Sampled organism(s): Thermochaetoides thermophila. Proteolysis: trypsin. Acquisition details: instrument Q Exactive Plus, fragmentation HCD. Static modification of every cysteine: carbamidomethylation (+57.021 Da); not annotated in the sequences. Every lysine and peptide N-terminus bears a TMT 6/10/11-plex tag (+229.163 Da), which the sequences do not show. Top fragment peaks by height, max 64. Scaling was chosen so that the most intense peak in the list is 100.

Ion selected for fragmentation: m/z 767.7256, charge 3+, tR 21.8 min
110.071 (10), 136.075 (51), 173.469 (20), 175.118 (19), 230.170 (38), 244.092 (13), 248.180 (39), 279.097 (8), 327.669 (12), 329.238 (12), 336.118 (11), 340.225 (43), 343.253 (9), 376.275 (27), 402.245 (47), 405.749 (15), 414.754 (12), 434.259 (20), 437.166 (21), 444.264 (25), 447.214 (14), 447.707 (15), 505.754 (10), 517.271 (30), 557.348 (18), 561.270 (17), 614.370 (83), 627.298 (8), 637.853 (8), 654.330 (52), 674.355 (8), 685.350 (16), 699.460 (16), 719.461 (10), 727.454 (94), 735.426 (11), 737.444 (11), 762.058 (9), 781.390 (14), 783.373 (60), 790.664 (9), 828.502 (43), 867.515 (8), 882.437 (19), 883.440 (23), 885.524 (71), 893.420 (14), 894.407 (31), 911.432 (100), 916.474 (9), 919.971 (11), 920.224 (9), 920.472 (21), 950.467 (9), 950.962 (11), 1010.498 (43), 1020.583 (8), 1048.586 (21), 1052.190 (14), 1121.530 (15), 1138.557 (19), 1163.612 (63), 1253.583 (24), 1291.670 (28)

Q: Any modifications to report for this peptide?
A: No modifications to list.

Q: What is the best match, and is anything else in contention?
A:
1) VDLGITGYDQVQEHDAGVR - high

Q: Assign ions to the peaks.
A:
- 110.071: immonium H
- 136.075: immonium Y
- 175.118: y1
- 230.170: tag ion
- 244.092: int. DQ
- 279.097: int. YD
- 327.669: y6(2+)
- 329.238: b1
- 336.118: int. GYD
- 402.245: y4
- 437.166: int. TGYD
- 444.264: b2
- 447.214: y8-H2O(2+)
- 447.707: y8-NH3(2+)
- 505.754: y9(2+)
- 517.271: y5
- 557.348: b3
- 561.270: y10-NH3(2+)
- 614.370: b4
- 627.298: y11(2+)
- 654.330: y6
- 699.460: a5
- 727.454: b5
- 762.058: precursor-NH3(3+)
- 783.373: y7
- 828.502: b6
- 867.515: b7-H2O
- 885.524: b7
- 893.420: y8-H2O
- 894.407: y8-NH3
- 911.432: y8
- 950.467: b15(2+)
- 950.962: b15(2+)+i
- 1010.498: y9
- 1020.583: a8
- 1048.586: b8
- 1121.530: y10-NH3
- 1138.557: y10
- 1163.612: b9
- 1253.583: y11
- 1291.670: b10